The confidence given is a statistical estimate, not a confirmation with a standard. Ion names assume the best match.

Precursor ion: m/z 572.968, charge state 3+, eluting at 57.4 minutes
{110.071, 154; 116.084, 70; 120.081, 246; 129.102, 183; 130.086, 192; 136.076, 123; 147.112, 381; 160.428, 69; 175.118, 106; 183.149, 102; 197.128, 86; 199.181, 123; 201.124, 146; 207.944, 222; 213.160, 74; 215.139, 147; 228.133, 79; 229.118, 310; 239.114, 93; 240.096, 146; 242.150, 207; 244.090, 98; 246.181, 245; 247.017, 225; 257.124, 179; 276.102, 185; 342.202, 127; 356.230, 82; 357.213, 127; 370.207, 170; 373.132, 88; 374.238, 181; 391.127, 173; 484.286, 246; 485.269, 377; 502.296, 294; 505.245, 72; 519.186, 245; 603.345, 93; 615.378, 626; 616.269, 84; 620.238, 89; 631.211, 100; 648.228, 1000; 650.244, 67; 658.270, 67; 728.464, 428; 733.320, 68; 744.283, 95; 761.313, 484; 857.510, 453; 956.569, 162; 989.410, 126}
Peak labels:
  129.102 y1-H2O
  130.086 y1-NH3
  147.112 y1
  201.124 VE-CO internal
  213.160 IV internal
  228.133 QV internal
  229.118 VE internal
  242.150 LQ internal
  244.090 QD internal
  246.181 y2
  257.124 QQ internal
  276.102 b2
  342.202 EIV internal
  356.230 y3-H2O
  357.213 y3-NH3
  370.207 LQQ internal
  373.132 DQE internal
  374.238 y3
  391.127 b3
  484.286 y4-H2O
  485.269 y4-NH3
  502.296 y4
  519.186 b4
  615.378 y5
  631.211 b5-NH3
  648.228 b5
  728.464 y6
  733.320 a6
  744.283 b6-NH3
  761.313 b6
  857.510 y7
  956.569 y8
  989.410 b8
Proposed sequence: M[Oxidation]QDQEIVELLQQVK
How sure: 0.99
Close rivals: none
Chemical formula: C73H125N19O26S | Monoisotopic mass: 1715.8764 Da | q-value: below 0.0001 | Residues whose order the peaks leave open: M1-Q2

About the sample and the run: The proteins had been digested by trypsin. The spectra come from Q Exactive, and fragmentation was by HCD.